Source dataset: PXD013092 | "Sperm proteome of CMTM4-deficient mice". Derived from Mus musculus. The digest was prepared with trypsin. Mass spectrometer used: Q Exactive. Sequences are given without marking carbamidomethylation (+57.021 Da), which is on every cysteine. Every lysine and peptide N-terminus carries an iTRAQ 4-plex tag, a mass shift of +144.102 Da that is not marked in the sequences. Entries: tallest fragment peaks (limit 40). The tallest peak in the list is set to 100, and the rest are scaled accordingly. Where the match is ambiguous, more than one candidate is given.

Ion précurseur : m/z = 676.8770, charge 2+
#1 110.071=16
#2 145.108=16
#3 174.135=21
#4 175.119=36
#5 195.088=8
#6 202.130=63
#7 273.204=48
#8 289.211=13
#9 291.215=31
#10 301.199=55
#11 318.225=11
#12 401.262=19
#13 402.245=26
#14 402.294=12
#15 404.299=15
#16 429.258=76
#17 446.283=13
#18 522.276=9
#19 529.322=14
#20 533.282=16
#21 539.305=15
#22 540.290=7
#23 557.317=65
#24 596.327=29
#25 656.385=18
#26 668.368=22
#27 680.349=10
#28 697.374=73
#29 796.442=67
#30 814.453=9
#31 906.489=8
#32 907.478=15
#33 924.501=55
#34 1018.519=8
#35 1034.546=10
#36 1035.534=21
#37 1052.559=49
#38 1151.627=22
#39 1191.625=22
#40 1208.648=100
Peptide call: GVQQVTGHGGLR
How sure: confident
Mass error: -3.5 ppm
Source protein: NADH dehydrogenase [ubiquinone] 1 alpha subcomplex subunit 12 (Ndufa12, Q7TMF3)
Residues: 10-21
Neutral mass: 1351.739 Da
Peak assignments: [(110.071, "immonium H"), (145.108, "cleaved tag"), (174.135, "a1"), (175.119, "y1"), (195.088, "GH internal"), (202.130, "b1"), (273.204, "a2"), (301.199, "b2"), (401.262, "a3"), (402.245, "y4"), (429.258, "b3"), (522.276, "y5-NH3"), (529.322, "a4"), (533.282, "b10^2"), (539.305, "y5"), (540.290, "b4-NH3"), (557.317, "b4"), (596.327, "y6"), (656.385, "b5"), (668.368, "precursor-NH3^2"), (680.349, "y7-NH3"), (697.374, "y7"), (796.442, "y8"), (814.453, "b7"), (906.489, "y9-H2O"), (907.478, "y9-NH3"), (924.501, "y9"), (1034.546, "y10-H2O"), (1035.534, "y10-NH3"), (1052.559, "y10"), (1151.627, "y11")]